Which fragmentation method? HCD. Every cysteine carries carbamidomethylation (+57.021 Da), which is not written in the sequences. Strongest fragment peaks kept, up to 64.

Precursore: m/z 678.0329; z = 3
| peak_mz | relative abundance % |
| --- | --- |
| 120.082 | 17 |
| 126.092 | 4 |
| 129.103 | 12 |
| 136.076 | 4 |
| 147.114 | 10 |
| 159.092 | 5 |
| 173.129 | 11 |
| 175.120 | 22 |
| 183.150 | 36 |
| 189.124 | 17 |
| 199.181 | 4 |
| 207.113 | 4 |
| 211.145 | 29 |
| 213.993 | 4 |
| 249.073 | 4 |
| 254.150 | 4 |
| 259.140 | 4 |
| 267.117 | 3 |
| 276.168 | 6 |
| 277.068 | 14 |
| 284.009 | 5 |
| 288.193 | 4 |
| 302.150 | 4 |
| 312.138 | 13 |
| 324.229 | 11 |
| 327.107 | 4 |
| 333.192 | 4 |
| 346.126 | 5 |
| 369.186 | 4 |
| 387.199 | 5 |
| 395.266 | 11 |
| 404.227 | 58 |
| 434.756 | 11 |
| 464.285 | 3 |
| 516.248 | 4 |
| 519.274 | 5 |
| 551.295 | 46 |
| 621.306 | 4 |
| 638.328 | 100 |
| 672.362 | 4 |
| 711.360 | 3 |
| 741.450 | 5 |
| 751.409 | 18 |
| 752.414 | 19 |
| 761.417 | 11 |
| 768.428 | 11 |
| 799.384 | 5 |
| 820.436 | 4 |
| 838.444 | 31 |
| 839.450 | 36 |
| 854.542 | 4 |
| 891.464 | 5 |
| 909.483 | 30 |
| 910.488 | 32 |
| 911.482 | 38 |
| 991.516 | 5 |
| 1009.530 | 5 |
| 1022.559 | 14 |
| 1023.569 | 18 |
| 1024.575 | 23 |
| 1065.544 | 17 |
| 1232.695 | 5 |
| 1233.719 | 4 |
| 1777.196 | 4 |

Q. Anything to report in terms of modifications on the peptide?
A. No.

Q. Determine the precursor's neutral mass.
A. Subtract 1.00728 from the m/z and multiply the result by 3: 2031.077 Da.

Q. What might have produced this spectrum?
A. {"EPSLGRCPIIASLSFGATR": "90%"}

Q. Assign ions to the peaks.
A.
m/z 120.082: F immonium
m/z 175.120: y1
m/z 183.150: internal-PI-28
m/z 211.145: internal-PI
m/z 259.140: y2-17
m/z 276.168: y2
m/z 324.229: internal-PII
m/z 387.199: y4-17
m/z 395.266: internal-PIIA
m/z 404.227: y4
m/z 551.295: y5
m/z 621.306: y6-17
m/z 638.328: y6
m/z 751.409: y7
m/z 820.436: y8-18
m/z 838.444: y8
m/z 891.464: y9-18
m/z 909.483: y9
m/z 910.488: y9 isotope
m/z 1022.559: y10
m/z 1023.569: y10 isotope
m/z 1024.575: y10 2nd isotope
m/z 1232.695: y12

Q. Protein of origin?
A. Alpha-ketoglutarate-dependent dioxygenase alkB homolog 3 (ALKBH3, Q96Q83), residues 195 to 213.

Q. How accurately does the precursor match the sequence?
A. With a calculated m/z of 678.0263, the error comes to +9.7 ppm.

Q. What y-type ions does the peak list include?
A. y1, y2, y4, y5, y6, y7, y8, y9, y10 and y12.

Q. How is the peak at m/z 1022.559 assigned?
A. The ion y10 accounts for m/z 1022.559: the last 10 residues (IASLSFGATR), charge 1+.